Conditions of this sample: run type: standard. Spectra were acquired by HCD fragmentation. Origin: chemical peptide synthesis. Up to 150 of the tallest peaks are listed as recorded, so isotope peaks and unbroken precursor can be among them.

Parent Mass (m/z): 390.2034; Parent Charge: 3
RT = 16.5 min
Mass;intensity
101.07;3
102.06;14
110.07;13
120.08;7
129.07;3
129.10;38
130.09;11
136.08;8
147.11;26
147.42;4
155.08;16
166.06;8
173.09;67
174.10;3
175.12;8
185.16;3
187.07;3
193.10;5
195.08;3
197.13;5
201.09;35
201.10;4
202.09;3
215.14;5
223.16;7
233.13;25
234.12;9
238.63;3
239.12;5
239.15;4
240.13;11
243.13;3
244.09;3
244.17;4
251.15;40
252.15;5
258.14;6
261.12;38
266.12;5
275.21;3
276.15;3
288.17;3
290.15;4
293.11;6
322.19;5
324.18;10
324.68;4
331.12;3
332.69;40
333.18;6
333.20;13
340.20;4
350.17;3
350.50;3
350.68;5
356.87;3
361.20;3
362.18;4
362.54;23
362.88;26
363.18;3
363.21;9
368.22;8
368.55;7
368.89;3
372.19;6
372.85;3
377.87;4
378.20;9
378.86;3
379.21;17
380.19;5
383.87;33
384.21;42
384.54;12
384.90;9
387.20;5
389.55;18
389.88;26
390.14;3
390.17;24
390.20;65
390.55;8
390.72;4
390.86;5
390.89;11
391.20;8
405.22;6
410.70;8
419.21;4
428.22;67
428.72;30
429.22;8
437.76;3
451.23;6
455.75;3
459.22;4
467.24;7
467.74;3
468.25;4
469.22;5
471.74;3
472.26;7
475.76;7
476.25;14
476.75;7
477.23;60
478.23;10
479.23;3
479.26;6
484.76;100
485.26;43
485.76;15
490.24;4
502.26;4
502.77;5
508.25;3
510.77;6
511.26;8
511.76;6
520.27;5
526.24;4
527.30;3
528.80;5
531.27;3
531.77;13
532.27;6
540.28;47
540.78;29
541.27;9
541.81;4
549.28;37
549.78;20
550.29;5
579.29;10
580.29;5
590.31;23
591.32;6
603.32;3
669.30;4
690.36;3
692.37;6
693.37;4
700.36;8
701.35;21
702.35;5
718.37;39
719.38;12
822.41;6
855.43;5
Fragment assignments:
* 101.07 = immonium Q
* 102.06 = immonium E
* 110.07 = immonium H
* 129.10 = y1-18
* 130.09 = y1-17
* 147.11 = y1
* 173.09 = a2
* 174.10 = a2 13C
* 187.07 = int(GE)
* 201.09 = b2
* 202.09 = b2 13C
* 215.14 = int(EL-28)
* 223.16 = int(LH-28)
* 239.12 = y5(2+)
* 243.13 = int(EL)
* 244.09 = int(GGE)
* 251.15 = int(LH)
* 252.15 = int(LH) 13C
* 258.14 = y2-18
* 266.12 = int(HQ)
* 276.15 = y2
* 290.15 = b5(2+)
* 331.12 = int(SGGE)
* 333.18 = y3
* 350.68 = y7-18(2+)
* 362.18 = int(ELH-18)
* 372.19 = y4-18
* 379.21 = int(LHQ)
* 380.19 = int(ELH)
* 390.20 = precursor(3+)
* 419.21 = y8-18(2+)
* 428.22 = y8(2+)
* 428.72 = y8(2+) 13C
* 429.22 = y8(2+) 13C2
* 451.23 = b4
* 459.22 = y5-18
* 475.76 = y9-18(2+)
* 476.25 = y9-17(2+)
* 477.23 = y5
* 478.23 = y5 13C
* 484.76 = y9(2+)
* 485.26 = y9(2+) 13C
* 485.76 = y9(2+) 13C2
* 508.25 = int(ELHQ)
* 540.28 = y10-18(2+)
* 540.78 = y10-18(2+) 13C
* 549.28 = y10(2+)
* 549.78 = y10(2+) 13C
* 550.29 = y10(2+) 13C2
* 579.29 = b5
* 580.29 = b5 13C
* 590.31 = y6
* 591.32 = y6 13C
* 692.37 = b6
* 693.37 = b6 13C
* 700.36 = y7-18
* 701.35 = y7-17
* 702.35 = y7-17 13C
* 718.37 = y7
* 719.38 = y7 13C
* 855.43 = y8
Potential peptides:
#1 AELHQLSGGEK (confidence 99%)
Molecular formula: C49H81N15O18
Calculated monoisotopic mass: 1167.5884 Da
Error: -0.0 ppm